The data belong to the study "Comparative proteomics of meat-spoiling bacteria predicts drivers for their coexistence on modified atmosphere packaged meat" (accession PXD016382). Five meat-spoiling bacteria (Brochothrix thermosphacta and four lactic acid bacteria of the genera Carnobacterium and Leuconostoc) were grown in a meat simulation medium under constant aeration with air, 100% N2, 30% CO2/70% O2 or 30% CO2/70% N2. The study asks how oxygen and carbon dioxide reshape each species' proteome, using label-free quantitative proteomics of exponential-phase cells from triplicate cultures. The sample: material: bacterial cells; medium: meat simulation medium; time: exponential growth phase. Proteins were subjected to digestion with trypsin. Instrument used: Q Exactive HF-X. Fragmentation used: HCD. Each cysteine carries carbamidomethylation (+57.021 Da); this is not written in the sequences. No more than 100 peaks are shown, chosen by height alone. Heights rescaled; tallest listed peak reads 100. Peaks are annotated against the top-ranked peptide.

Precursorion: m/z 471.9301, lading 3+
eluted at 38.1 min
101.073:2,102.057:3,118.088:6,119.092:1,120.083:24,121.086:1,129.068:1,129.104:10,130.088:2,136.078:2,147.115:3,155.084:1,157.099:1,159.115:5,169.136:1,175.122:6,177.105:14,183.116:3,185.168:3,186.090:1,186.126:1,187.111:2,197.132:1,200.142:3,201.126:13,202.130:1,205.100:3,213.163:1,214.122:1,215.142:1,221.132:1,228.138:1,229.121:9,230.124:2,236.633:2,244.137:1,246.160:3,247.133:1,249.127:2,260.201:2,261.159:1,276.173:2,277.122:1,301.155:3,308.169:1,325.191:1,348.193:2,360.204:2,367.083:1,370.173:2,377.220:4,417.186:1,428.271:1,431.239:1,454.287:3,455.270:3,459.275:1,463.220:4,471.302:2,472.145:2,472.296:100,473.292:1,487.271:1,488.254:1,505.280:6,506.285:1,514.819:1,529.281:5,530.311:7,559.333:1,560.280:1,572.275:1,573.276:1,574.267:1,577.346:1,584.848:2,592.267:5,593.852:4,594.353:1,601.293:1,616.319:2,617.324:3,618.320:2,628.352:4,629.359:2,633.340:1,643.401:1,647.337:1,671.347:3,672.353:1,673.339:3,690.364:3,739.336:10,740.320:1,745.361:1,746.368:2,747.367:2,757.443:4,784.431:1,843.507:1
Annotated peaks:
* 175.122 = y_1
* 377.220 = y_3
* 505.280 = y_4
* 633.340 = y_5
* 690.364 = y_6
* 276.173 = b_2
* 577.346 = b_5
* 487.271 = y_4-H2O
* 488.254 = y_4-NH3
* 244.137 = y_4-H2O++
* 616.319 = y_5-NH3
* 308.169 = y_5-H2O++
* 673.339 = y_6-NH3
* 559.333 = b_5-H2O
* 101.073 = Imm-Q
* 120.083 = Imm-F
* 121.086 = Imm-F isotope
* 506.285 = y_4 isotope
Peptide: FKVTTFGQQTTR, probability 99%
Mods: none; Elemental formula: C63H100N18O19; Error: +19.3 ppm; Matched intensity: 17%; Cleavages seen: 7 of 11; Organism: Brochothrix thermosphacta; Stretches of unproven order: F1-K2, V3-T5
Likely also present: GFFEDSNK/2 at m/z 472.22, with y_1 147.115, b_2 205.100, y_2 261.159, y_3 348.193, y_4 463.220, y_5 592.267, y_6 739.336